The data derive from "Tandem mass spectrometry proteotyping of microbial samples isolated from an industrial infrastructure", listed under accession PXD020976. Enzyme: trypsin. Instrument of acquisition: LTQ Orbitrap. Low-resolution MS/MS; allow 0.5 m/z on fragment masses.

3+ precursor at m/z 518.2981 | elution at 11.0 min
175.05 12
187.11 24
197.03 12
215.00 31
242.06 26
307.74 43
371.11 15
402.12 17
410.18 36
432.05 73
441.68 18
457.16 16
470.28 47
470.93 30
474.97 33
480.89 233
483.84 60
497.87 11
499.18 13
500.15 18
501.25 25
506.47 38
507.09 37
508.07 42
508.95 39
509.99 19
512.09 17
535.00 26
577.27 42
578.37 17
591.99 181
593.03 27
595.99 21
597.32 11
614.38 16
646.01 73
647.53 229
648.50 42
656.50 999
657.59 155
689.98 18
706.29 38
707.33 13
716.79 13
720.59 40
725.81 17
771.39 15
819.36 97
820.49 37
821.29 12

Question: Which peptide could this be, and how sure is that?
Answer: LKENEPVEVALRR
Reliability: 99%

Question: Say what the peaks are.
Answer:
656.50 → y11++
480.89 → y12+++
647.53 → y11-H2O++
591.99 → y10++
720.59 → y12++
535.00 → y9++
242.06 → b2+

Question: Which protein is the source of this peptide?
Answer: Small ribosomal subunit protein bS21 (rpsU, B2U814, Ralstonia pickettii), residues 6 to 18.

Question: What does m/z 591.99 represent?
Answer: mz=591.99; ion=y10++; description=the last 10 residues (NEPVEVALRR), charge 2+